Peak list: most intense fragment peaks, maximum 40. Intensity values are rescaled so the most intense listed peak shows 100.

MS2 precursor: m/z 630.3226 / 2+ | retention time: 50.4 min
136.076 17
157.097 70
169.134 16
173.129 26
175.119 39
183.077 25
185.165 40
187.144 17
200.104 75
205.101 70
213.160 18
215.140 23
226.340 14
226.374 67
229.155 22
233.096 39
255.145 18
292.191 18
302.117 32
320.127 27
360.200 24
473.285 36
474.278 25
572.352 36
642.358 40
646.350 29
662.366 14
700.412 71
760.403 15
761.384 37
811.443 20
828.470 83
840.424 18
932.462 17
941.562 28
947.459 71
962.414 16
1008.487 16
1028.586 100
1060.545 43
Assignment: AQIWDTAGLER (strong, 95%)
PTMs: none
Elemental formula: C55H86N16O18
Calculated monoisotopic mass: 1258.6306 Da
Precursor mass error: +0.0 ppm
Protein match: Ras-related protein Rab-25 (RAB25, P57735)
Position in protein: 63-73
Organism: Homo sapiens
Measured neutral mass: 1258.631 Da
Ions assigned: 200.104 is b2 | 947.459 is y8 | 1060.545 is y9 | 175.119 is y1 | 761.384 is y7 | 646.350 is y6 | 183.077 is b2-NH3
Probably mixed in: TMSLQQVINAR (2+), giving 233.096 is b2 | 320.127 is b3 | 360.200 is y3 | 473.285 is y4 | 572.352 is y5 | 700.412 is y6 | 828.470 is y7 | 1028.586 is y9

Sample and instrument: Organism(s): Homo sapiens. The sample: strain: MCF7; material: cells; extract: pan-14-3-3 immunoprecipitation. Digestion protease: trypsin. For these measurements the instrument was Orbitrap Exploris 480 and fragmentation was done by HCD.